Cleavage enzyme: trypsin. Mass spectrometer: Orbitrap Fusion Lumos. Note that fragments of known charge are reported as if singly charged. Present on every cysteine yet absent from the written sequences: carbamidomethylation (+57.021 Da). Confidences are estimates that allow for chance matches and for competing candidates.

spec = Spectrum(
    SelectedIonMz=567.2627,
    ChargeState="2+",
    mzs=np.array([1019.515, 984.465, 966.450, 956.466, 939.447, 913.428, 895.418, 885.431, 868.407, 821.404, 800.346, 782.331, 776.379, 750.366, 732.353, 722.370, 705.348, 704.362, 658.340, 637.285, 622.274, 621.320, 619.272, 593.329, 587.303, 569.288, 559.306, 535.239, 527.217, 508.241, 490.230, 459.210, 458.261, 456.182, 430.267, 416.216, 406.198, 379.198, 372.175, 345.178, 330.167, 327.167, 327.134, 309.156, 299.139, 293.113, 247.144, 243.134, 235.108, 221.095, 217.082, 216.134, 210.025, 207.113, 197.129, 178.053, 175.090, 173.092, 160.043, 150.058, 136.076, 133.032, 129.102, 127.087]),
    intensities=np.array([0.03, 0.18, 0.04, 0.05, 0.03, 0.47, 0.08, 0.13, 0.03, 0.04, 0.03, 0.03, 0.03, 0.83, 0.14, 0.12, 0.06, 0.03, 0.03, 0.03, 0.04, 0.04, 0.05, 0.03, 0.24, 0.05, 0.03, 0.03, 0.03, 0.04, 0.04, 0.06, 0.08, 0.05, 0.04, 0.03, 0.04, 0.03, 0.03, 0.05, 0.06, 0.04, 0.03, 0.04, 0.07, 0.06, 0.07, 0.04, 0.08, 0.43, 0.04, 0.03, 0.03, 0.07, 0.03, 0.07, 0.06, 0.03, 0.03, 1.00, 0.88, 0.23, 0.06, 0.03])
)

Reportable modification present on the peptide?
None to report.

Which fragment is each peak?
* 136.08 = imm Y
* 150.06 = y1
* 207.11 = int YA-CO
* 216.13 = b2
* 217.08 = int SE
* 221.10 = y2
* 235.11 = int YA
* 243.13 = int EI
* 293.11 = int EY
* 299.14 = int YY-CO
* 327.13 = int YY
* 327.17 = b3-H2O
* 330.17 = int SEI
* 345.18 = b3
* 372.18 = int EIE
* 406.20 = int IEY
* 430.27 = a4
* 458.26 = b4
* 459.21 = int SEIE
* 527.22 = int EYYA
* 535.24 = int EIEY
* 559.31 = a5
* 569.29 = b5-H2O
* 587.30 = b5
* 722.37 = a6
* 732.35 = b6-H2O
* 750.37 = b6
* 885.43 = a7
* 895.42 = b7-H2O
* 913.43 = b7
* 956.47 = a8
* 966.45 = b8-H2O
* 984.47 = b8

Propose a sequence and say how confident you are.
* KSEIEYYAM: 99%

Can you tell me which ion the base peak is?
m/z 150.058 is y1: the last residue (M), charge 1+.

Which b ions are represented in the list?
b2, b3, b4, b5, b6, b7 and b8.

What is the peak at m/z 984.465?
Peak m/z 984.465 -> b8: the first 8 residues (KSEIEYYA), charge 1+.